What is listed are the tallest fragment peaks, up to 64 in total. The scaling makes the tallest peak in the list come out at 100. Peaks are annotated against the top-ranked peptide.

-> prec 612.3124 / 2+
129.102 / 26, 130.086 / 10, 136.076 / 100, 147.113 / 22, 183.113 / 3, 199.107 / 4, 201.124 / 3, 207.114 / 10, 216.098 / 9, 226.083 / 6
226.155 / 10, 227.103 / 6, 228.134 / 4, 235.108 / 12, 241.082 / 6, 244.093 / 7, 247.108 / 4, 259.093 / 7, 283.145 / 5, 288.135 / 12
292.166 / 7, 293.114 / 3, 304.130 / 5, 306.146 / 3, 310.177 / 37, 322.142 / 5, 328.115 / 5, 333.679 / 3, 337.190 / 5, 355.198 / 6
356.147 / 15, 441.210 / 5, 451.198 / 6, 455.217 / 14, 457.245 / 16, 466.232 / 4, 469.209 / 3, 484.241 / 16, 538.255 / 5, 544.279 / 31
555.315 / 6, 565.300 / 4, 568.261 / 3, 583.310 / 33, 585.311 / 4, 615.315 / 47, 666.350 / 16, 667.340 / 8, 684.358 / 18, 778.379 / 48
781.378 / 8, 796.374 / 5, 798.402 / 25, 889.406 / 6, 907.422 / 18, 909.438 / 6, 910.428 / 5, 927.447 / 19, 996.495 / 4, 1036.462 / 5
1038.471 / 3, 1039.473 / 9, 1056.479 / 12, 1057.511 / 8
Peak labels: 147.11 (y1 +K), 568.26 (y4 +YEE), 667.34 (y5 +V), 796.37 (y6 +E), 996.50 (y8 +SI), 228.13 (b2 +LN), 129.10 (y1-H2O), 130.09 (y1-NH3), 136.08 (imm Y)
Leading candidate: LNSIEVYEEK, very high
Modified residues: none | Calculated mass: 1222.6081 Da | Precursor error: +1.7 ppm | Explained intensity: 23% | Cleavages seen: 5 of 9 | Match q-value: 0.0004 | Observed mass: 1222.610 Da | Residues whose order the peaks leave open: L1-N2, S3-I4, Y7-E9
Probable second peptide in the scan: KPEEVTNEEYASFYK (3+), giving 226.16 (b2), 310.18 (y2), 355.20 (b3), 457.25 (y3), 484.24 (b4), 544.28 (y4), 583.31 (b5), 615.32 (y5), 684.36 (b6), 778.38 (y6), 798.40 (b7), 907.42 (y7), 927.45 (b8), 1036.46 (y8)

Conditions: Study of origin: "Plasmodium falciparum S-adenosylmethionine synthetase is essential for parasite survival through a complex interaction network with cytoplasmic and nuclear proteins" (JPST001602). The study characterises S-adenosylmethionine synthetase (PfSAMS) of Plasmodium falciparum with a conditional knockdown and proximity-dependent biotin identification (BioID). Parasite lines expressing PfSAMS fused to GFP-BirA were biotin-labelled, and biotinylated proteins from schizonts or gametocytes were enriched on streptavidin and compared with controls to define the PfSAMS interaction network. Conditions of this sample: organism: Plasmodium falciparum; strain: NF54; extract: streptavidin pull-down of biotinylated proteins; method: nanoLC-MS/MS Orbitrap Exploris 480 DDA positive mode. Proteins were proteolysed with trypsin. Fragmentation by HCD.